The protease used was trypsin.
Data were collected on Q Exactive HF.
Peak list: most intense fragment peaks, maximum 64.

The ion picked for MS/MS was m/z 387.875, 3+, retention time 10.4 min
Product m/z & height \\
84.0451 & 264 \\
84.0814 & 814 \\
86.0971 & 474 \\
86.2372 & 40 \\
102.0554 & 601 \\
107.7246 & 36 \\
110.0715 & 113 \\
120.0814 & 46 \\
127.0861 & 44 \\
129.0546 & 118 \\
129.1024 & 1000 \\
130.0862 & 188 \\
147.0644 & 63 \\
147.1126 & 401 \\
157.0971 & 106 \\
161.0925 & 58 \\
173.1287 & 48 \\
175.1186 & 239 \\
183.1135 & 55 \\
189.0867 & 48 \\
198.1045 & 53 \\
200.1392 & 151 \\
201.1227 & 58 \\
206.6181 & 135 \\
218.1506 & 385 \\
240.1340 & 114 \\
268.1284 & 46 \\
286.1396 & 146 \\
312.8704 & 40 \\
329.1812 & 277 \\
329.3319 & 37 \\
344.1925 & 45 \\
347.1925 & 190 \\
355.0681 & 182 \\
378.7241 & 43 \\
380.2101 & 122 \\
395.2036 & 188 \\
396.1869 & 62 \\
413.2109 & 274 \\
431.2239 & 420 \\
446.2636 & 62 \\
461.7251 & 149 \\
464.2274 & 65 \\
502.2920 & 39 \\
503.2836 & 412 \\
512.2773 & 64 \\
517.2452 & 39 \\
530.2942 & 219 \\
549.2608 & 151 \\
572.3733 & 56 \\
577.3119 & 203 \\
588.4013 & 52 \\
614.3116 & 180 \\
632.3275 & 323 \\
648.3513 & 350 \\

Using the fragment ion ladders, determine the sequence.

Precursor m/z 387.875, charge 3+, neutral mass 1160.603 Da.

Series: y; read from: C-terminus; start: water plus a proton (19.018):
y1 147.1126: +128.0948 = K
y2 218.1506: +71.0380 = A
y3 347.1925: +129.0419 = E
y4 446.2636: +99.0711 = V
y5 503.2836: +57.0200 = G
y6 632.3275: +129.0439 = E
Subtracting the last y ion from MH+: 529.28 = an unresolved gap

b fragments, read from the N-terminus, starting with one proton (1.007):
b? 344.1925: +343.1852 = an unresolved gap
b? 431.2239: +87.0314 = S
b? 530.2942: +99.0703 = V

These singly charged ions give only part of the sequence: (343.1852 Da)SVEGVEAK.

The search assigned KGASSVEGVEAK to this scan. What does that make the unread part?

343.1852 = KGAS (calculated 343.186)
Its calculated mass is 1160.604 Da, and the precursor gives 1160.603.

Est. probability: 0.99
Identified fragments: 84.0451 Imm-E-H2O | 84.0814 Imm-K-NH3 | 102.0554 Imm-E | 129.1024 y1-H2O | 130.0862 y1-NH3 | 147.1126 y1 | 200.1392 y2-H2O | 201.1227 y2-NH3 | 218.1506 y2 | 240.1340 b3-NH3 | 268.1284 internal VEG-H2O | 286.1396 internal VEG | 329.1812 y3-H2O | 344.1925 b4 | 347.1925 y3 | 413.2109 b5-H2O | 431.2239 b5 | 446.2636 y4 | 464.2274 b10-NH3 2+ | 503.2836 y5 | 512.2773 b6-H2O | 530.2942 b6 | 614.3116 y6-H2O | 632.3275 y6